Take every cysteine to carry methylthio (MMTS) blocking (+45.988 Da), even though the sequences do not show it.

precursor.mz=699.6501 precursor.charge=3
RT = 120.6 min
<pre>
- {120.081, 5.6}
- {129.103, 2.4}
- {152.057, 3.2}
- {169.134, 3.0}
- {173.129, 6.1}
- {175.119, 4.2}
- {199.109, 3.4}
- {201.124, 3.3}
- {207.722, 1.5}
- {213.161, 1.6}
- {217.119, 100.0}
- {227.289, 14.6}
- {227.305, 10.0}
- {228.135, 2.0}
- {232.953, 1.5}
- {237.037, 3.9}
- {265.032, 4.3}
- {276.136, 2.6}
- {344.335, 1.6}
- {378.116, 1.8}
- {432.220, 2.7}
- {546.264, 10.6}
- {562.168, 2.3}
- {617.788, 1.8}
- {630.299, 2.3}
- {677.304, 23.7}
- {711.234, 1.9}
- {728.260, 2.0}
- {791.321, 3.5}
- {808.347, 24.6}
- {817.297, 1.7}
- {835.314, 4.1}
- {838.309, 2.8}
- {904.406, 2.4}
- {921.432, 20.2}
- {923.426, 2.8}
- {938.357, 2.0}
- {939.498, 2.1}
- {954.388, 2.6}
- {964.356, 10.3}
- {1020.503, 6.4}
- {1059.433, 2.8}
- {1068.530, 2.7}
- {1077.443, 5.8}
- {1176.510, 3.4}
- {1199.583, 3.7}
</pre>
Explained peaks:
* 175.119 = y(1) +R
* 432.220 = y(3) +QE
* 546.264 = y(4) +N
* 677.304 = y(5) +M
* 808.347 = y(6) +M
* 921.432 = y(7) +L
* 1020.503 = y(8) +V
* 835.314 = b(8)
* 964.356 = b(9) +E
* 1077.443 = b(10) +L
* 1176.510 = b(11) +V
* 791.321 = y(6)-17
* 904.406 = y(7)-17
* 817.297 = b(8)-18
* 1059.433 = b(10)-18
* 129.103 = a(2)
* 213.161 = internal LV
* 120.081 = F immonium
Sequence: VGEDDFGDELVLMMNQER
Confidence: near certain, 99%
Lower-ranked matches: none in contention
Mods: none
Calculated mass: 2095.9191 Da
Backbone bonds with an ion: 9 of 17
Observed mass: 2095.928 Da
Stretches of unproven order: V1-D8, Q16-E17

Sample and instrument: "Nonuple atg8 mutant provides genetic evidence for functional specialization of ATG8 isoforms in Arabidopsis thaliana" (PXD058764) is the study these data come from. Source species: Arabidopsis thaliana. Sample details: strain: Col-0; material: seedlings, 7-day-old; extract: streptavidin pull-down of biotinylated proteins, on-bead trypsin digest. Protein cleavage by trypsin. The peptide ions were fragmented by HCD; the mass spectrometer was Orbitrap Exploris 480.